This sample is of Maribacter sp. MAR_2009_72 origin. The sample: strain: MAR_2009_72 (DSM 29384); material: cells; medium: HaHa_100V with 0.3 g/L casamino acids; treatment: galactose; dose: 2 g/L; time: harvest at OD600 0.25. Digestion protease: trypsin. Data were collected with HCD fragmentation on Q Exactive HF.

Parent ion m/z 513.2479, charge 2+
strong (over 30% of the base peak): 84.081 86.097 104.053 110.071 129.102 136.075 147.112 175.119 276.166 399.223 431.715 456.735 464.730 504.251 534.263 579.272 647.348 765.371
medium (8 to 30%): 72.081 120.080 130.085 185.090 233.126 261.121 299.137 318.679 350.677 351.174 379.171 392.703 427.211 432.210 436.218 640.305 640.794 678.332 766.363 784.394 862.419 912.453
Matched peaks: y1 175.119, y2 276.166, y5 579.272, y6 678.332, y7 765.371, y8 862.419, y8(2+) 431.715, b2 261.121, a2 233.126, internal-PS 185.090, immonium V 72.081, immonium Y 136.075
Leading candidate: YPSVSTDTR
Confidence: near certain, 99%
Modifications: none | Formula: C43H68N12O17 | Calculated mass: 1024.4825 Da | Precursor error: -1.3 ppm | Bonds covered: 6 of 8 | Residues the ladder does not order: S5-D7